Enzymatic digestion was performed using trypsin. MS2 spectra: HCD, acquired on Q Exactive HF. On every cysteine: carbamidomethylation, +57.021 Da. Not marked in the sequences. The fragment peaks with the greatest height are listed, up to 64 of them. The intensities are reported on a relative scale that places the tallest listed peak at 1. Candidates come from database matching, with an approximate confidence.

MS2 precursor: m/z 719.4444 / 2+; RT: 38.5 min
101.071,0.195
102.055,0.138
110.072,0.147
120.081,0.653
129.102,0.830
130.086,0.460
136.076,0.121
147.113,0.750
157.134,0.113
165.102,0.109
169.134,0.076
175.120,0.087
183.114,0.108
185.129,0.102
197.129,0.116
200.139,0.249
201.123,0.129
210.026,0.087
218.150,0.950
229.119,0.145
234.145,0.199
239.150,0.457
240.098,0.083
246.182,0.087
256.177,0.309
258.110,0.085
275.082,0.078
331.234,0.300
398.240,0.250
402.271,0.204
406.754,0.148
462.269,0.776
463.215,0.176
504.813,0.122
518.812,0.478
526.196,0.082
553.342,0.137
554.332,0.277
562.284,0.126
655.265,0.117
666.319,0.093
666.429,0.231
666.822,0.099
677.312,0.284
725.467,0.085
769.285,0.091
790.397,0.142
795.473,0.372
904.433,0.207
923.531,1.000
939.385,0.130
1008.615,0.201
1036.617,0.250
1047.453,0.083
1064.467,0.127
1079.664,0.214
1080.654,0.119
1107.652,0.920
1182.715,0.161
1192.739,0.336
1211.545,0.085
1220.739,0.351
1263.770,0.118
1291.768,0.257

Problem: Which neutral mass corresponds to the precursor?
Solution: It comes to 1436.874 Da, via (m/z − 1.00728) × 2.

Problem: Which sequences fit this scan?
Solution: VRPSILEQIAIAK (0.99)

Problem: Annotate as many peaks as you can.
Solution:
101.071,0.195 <imm. Q>
102.055,0.138 <imm. E>
110.072,0.147 <none>
120.081,0.653 <none>
129.102,0.830 <y1-18>
130.086,0.460 <y1-17>
136.076,0.121 <none>
147.113,0.750 <y1>
157.134,0.113 <int(IA-28)>
165.102,0.109 <none>
169.134,0.076 <none>
175.120,0.087 <none>
183.114,0.108 <none>
185.129,0.102 <int(IA)>
197.129,0.116 <none>
200.139,0.249 <y2-18>
201.123,0.129 <y2-17>
210.026,0.087 <none>
218.150,0.950 <y2>
229.119,0.145 <none>
234.145,0.199 <none>
239.150,0.457 <b2-17>
240.098,0.083 <int(EQ-18)>
246.182,0.087 <none>
256.177,0.309 <b2>
258.110,0.085 <int(EQ)>
275.082,0.078 <none>
331.234,0.300 <y3>
398.240,0.250 <b7^2>
402.271,0.204 <y4>
406.754,0.148 <none>
462.269,0.776 <b8^2>
463.215,0.176 <none>
504.813,0.122 <none>
518.812,0.478 <b9^2>
526.196,0.082 <none>
553.342,0.137 <b5>
554.332,0.277 <b10^2>
562.284,0.126 <none>
655.265,0.117 <none>
666.319,0.093 <none>
666.429,0.231 <b6>
666.822,0.099 <none>
677.312,0.284 <none>
725.467,0.085 <none>
769.285,0.091 <none>
790.397,0.142 <none>
795.473,0.372 <b7>
904.433,0.207 <none>
923.531,1.000 <b8>
939.385,0.130 <none>
1008.615,0.201 <a9>
1036.617,0.250 <b9>
1047.453,0.083 <none>
1064.467,0.127 <none>
1079.664,0.214 <a10>
1080.654,0.119 <none>
1107.652,0.920 <b10>
1182.715,0.161 <y11>
1192.739,0.336 <a11>
1211.545,0.085 <none>
1220.739,0.351 <b11>
1263.770,0.118 <none>
1291.768,0.257 <b12>

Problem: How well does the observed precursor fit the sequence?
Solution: We calculate m/z 719.4430, so the error is +1.9 ppm.